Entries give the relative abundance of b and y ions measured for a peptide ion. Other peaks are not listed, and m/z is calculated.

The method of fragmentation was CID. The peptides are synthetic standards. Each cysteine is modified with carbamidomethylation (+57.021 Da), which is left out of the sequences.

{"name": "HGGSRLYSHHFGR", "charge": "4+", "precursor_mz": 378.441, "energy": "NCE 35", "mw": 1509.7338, "mz": [175.119, 190.108, 195.088, 232.140, 248.125, 258.638, 327.167, 332.498, 370.683, 386.198, 420.551, 427.207, 429.714, 439.558, 446.215, 452.215, 458.566, 498.244, 508.757, 516.268, 566.773, 771.390, 858.422], "ab": [120, 10, 30, 130, 30, 1000, 30, 50, 40, 20, 30, 50, 100, 60, 20, 100, 700, 470, 40, 100, 40, 20, 50], "label": ["y1", "y3++", "b2", "y2", "b5++", "y4++", "y5++", "b9+++", "y6++", "b7++", "y10+++", "b11+++", "b8++", "y11+++", "b12+++", "y7++", "y12+++", "b9++", "y8++", "y4", "b10++", "b7", "b8"]}

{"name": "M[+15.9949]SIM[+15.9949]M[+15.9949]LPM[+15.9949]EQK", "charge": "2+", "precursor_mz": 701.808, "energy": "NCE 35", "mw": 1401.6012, "mz": [235.075, 275.171, 348.159, 404.214, 495.194, 528.232, 551.249, 584.774, 628.290, 642.230, 648.302, 755.314, 761.386, 852.366, 908.422, 999.402, 1055.457, 1128.444, 1168.541, 1255.573, 1256.503], "ab": [35, 47, 140, 23, 58, 58, 23, 186, 58, 58, 1000, 326, 163, 12, 174, 58, 349, 81, 70, 23, 81], "label": ["b2", "y2", "b3", "y3", "b4", "y8++", "y4", "y9++", "y10++", "b5", "y5", "b6", "y6", "b7", "y7", "b8", "y8", "b9", "y9", "y10", "b10"]}

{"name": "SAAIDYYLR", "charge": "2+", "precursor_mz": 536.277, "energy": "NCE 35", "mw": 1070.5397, "mz": [159.076, 175.119, 230.114, 288.203, 343.198, 365.182, 421.724, 451.266, 457.243, 458.225, 492.761, 614.330, 621.288, 729.357, 784.351, 842.441, 897.435, 913.478], "ab": [67, 135, 326, 101, 247, 22, 124, 180, 281, 180, 135, 225, 67, 1000, 45, 405, 112, 393], "label": ["b2", "y1", "b3", "y2", "b4", "y5++", "y6++", "y3", "y7++", "b5", "y8++", "y4", "b6", "y5", "b7", "y6", "b8", "y7"]}

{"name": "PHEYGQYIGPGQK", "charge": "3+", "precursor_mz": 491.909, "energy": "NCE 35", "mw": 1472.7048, "mz": [215.126, 235.119, 243.637, 292.627, 300.179, 332.193, 356.656, 364.162, 381.711, 429.246, 438.188, 445.740, 474.251, 486.267, 523.241, 527.225, 555.783, 584.246, 599.351, 600.278, 664.307, 712.305, 762.414, 875.368, 988.452], "ab": [20, 20, 40, 10, 170, 20, 200, 20, 210, 420, 680, 20, 10, 1000, 260, 10, 10, 30, 360, 60, 60, 180, 160, 350, 10], "label": ["y4++", "b2", "y5++", "b5++", "y6++", "y3", "b6++", "b3", "y7++", "y4", "b7++", "y8++", "y9++", "y5", "b9++", "b4", "y10++", "b5", "y6", "b11++", "b12++", "b6", "y7", "b7", "b8"]}

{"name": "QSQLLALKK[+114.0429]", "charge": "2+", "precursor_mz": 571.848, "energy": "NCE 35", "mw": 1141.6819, "mz": [216.098, 261.156, 344.156, 389.251, 400.274, 441.774, 457.241, 464.303, 502.335, 507.819, 641.362, 686.456, 754.446, 799.540, 882.541, 927.599, 1014.631], "ab": [70, 650, 120, 1000, 10, 130, 680, 100, 970, 100, 160, 900, 190, 280, 300, 120, 30], "label": ["b2", "y1", "b3", "y2", "y6++", "b8++", "b4", "y7++", "y3", "y8++", "b6", "y5", "b7", "y6", "b8", "y7", "y8"]}

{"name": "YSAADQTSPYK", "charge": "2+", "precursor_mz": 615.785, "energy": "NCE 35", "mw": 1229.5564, "mz": [251.103, 310.176, 322.140, 393.177, 407.229, 455.219, 490.738, 494.261, 508.204, 534.254, 595.309, 636.262, 723.367, 737.310, 824.342, 838.394, 909.431, 980.468, 1067.500, 1084.458], "ab": [190, 48, 79, 95, 476, 32, 238, 460, 159, 63, 222, 48, 270, 143, 127, 667, 540, 1000, 190, 95], "label": ["b2", "y2", "b3", "b4", "y3", "y8++", "y9++", "y4", "b5", "y10++", "y5", "b6", "y6", "b7", "b8", "y7", "y8", "y9", "y10", "b10"]}

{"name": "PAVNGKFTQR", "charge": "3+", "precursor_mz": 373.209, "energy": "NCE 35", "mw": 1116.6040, "mz": [169.097, 175.119, 268.166, 276.150, 284.166, 303.178, 340.198, 357.700, 382.208, 404.225, 408.224, 425.730, 439.230, 472.253, 475.264, 510.783, 551.294, 567.325, 736.410], "ab": [130, 40, 60, 190, 20, 60, 50, 60, 40, 410, 10, 140, 20, 10, 490, 1000, 350, 60, 20], "label": ["b2", "y1", "b3", "y4++", "b6++", "y2", "y5++", "b7++", "b4", "y3", "b8++", "y7++", "b5", "b9++", "y8++", "y9++", "y4", "b6", "y6"]}

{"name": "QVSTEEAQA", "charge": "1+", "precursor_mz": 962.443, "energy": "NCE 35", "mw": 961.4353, "mz": [418.193, 545.257, 547.236, 648.284, 674.299, 735.316, 745.336, 834.384, 873.395], "ab": [30, 50, 20, 90, 240, 170, 390, 10, 1000], "label": ["y4", "b5", "y5", "y6", "b6", "y7", "b7", "y8", "b8"]}

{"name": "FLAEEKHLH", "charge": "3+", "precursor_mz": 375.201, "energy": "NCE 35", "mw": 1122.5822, "mz": [156.077, 261.160, 267.661, 332.197, 396.704, 406.220, 432.222, 461.239, 488.764], "ab": [20, 110, 10, 60, 10, 20, 1000, 70, 170], "label": ["y1", "b2", "y4++", "b3", "y6++", "y3", "y7++", "b4", "y8++"]}

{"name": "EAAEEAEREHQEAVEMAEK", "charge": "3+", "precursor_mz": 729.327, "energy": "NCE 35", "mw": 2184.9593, "mz": [272.124, 276.155, 304.141, 347.193, 353.676, 401.167, 443.699, 453.715, 478.233, 508.220, 517.745, 530.209, 576.749, 586.274, 601.246, 607.276, 640.779, 650.796, 705.300, 706.344, 728.846, 740.819, 777.381, 790.353, 793.367, 828.886, 854.874, 886.390, 893.407, 906.424, 920.394, 955.913, 957.929, 993.447, 1015.433, 1020.434, 1028.966, 1034.482, 1152.492, 1171.541], "ab": [48, 95, 32, 79, 16, 111, 48, 63, 381, 32, 111, 111, 270, 286, 175, 317, 365, 159, 556, 397, 32, 206, 460, 317, 444, 873, 651, 95, 889, 698, 365, 143, 714, 1000, 206, 603, 48, 397, 238, 32], "label": ["b3", "y2", "y5++", "y3", "y6++", "b4", "b8++", "y8++", "y4", "b9++", "y9++", "b5", "b10++", "y10++", "b6", "y5", "b11++", "y11++", "b12++", "y6", "y12++", "b13++", "y7", "b14++", "y13++", "y14++", "b15++", "b8", "y15++", "y8", "b16++", "b17++", "y16++", "y17++", "b9", "b18++", "y18++", "y9", "b10", "y10"]}